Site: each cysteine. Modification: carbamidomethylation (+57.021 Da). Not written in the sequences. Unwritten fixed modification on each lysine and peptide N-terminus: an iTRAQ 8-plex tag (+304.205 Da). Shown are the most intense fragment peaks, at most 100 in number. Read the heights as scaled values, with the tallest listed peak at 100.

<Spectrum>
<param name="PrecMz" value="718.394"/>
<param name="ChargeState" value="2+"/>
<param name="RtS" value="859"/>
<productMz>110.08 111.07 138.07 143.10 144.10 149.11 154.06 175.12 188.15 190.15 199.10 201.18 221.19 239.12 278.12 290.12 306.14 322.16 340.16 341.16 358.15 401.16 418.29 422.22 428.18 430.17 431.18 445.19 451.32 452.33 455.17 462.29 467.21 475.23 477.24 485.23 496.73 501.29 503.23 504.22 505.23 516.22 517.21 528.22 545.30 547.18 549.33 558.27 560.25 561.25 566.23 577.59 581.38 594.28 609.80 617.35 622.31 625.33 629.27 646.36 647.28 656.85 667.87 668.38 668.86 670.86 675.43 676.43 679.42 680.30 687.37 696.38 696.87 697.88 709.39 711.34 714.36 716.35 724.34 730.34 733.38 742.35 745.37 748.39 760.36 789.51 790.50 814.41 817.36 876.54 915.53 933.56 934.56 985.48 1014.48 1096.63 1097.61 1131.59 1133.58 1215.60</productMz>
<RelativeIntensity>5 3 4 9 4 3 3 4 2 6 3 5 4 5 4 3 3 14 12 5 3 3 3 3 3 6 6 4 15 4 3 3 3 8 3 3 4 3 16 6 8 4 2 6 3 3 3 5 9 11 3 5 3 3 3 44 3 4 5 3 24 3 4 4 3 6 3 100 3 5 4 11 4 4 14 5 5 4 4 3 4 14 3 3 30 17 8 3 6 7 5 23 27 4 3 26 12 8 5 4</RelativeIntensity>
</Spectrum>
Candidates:
1. GRASSLCGPAR (prob. 0.60)
2. another sequence or form (prob. 0.40)
Precursor neutral mass: 1434.773 Da
Peak annotations: 760.36 y7, 742.35 y7-H2O, 709.39 precursor-H2O^2+, 560.25 y5, 175.12 y1, 501.29 b2-NH3, 622.31 b10-H2O^2+

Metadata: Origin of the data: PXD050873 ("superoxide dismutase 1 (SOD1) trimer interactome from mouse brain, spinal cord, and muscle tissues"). Organism(s): Mus musculus. The digestion used trypsin. The instrument was 5800 TOF/TOF.